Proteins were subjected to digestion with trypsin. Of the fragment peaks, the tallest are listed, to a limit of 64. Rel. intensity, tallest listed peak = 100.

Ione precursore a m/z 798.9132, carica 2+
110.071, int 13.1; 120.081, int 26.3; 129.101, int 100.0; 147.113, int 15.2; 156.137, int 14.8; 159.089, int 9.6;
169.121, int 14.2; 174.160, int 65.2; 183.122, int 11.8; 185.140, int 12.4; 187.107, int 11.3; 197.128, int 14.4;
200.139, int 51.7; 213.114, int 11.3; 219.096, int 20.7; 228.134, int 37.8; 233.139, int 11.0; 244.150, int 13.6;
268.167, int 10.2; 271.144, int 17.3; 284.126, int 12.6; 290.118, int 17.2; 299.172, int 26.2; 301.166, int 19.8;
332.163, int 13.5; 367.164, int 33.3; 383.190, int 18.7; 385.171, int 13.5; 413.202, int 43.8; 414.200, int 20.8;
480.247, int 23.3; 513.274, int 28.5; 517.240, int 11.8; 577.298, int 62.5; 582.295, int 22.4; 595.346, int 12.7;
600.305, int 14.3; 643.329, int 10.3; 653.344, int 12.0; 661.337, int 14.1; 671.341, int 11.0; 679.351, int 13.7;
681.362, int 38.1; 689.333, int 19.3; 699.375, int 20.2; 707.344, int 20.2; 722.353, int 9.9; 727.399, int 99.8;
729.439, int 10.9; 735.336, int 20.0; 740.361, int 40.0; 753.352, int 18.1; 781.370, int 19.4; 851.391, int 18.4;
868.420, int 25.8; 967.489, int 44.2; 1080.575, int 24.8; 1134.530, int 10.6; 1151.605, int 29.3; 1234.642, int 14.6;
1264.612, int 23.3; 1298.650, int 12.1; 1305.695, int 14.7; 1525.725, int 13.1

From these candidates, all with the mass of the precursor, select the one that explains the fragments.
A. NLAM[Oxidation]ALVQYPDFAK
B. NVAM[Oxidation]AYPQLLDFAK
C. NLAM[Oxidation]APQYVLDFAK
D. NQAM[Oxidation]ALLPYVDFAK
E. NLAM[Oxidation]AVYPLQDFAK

A

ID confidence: confident
Ions assigned: 120.08 (imm F) | 129.10 (y1-H2O) | 147.11 (y1) | 200.14 (a2) | 228.13 (b2) | 290.12 (int AM[Oxidation]A) | 299.17 (b3) | 332.16 (int LAM[Oxidation]) | 480.25 (y4) | 517.24 (b5) | 577.30 (y5) | 722.35 (y6-H2O) | 740.36 (y6) | 851.39 (y7-NH3) | 868.42 (y7) | 967.49 (y8) | 1080.58 (y9) | 1151.61 (y10) | 1234.64 (y11-CH4SO) | 1298.65 (y11)